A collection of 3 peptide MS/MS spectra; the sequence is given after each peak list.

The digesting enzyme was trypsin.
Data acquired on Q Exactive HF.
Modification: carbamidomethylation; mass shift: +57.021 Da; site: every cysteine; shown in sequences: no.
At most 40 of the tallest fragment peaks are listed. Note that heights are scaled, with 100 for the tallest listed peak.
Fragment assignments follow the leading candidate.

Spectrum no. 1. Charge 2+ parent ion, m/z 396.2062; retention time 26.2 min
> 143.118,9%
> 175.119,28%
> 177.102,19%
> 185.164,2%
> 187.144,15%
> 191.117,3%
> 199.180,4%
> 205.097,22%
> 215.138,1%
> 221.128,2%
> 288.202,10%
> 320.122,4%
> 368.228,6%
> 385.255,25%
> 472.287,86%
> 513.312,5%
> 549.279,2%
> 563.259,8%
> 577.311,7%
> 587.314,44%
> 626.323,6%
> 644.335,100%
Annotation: 175.119 is y1; 177.102 is a2; 205.097 is b2; 288.202 is y2; 320.122 is b3; 368.228 is y3-NH3; 385.255 is y3; 472.287 is y4; 587.314 is y5; 626.323 is y6-H2O; 644.335 is y6
ID: FGDSPIR
Confidence in the match: high
Precursor error: +0.6 ppm | Intensity explained: 86% | Backbone bonds with an ion: 6 of 6

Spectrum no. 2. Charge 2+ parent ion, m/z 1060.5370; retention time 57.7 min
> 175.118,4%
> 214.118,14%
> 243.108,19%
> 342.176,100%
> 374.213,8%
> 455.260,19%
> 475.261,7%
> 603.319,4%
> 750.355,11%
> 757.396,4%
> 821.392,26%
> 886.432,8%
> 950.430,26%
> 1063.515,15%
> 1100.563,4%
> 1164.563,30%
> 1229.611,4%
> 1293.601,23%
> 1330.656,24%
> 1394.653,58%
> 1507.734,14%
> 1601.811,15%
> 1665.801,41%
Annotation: 175.118 is y1; 214.118 is b2; 243.108 is internal-NQ; 342.176 is b3; 374.213 is y3; 455.260 is b4; 475.261 is y4; 603.319 is y5; 750.355 is y6; 757.396 is y7-CH4SO; 821.392 is y7; 886.432 is y8-CH4SO; 950.430 is y8; 1063.515 is y9; 1100.563 is y10-CH4SO; 1164.563 is y10; 1229.611 is y11-CH4SO; 1293.601 is y11; 1330.656 is y12-CH4SO; 1394.653 is y12; 1507.734 is y13; 1601.811 is y15-CH4SO; 1665.801 is y15
ID: VNQIGTLTETLEAM[Oxidation]QTAQR
Confidence in the match: high
Precursor error: +0.7 ppm | Intensity explained: 100% | Backbone bonds with an ion: 15 of 18

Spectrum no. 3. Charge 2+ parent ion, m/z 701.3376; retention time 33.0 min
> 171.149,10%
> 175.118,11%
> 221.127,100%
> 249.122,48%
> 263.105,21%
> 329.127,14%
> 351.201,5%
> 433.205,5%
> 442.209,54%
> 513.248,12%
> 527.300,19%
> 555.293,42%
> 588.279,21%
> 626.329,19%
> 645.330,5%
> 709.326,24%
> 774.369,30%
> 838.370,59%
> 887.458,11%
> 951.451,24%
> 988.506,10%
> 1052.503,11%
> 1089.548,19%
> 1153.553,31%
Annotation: 175.118 is y1; 221.127 is a2; 249.122 is b2; 433.205 is b4-H2O; 645.330 is y6-CH4SO; 709.326 is y6; 774.369 is y7-CH4SO; 838.370 is y7; 887.458 is y8-CH4SO; 951.451 is y8; 988.506 is y9-CH4SO; 1052.503 is y9; 1089.548 is y10-CH4SO; 1153.553 is y10
ID: TFTTLETM[Oxidation]TNAR
Confidence in the match: high
Precursor error: +0.0 ppm | Intensity explained: 64% | Backbone bonds with an ion: 6 of 11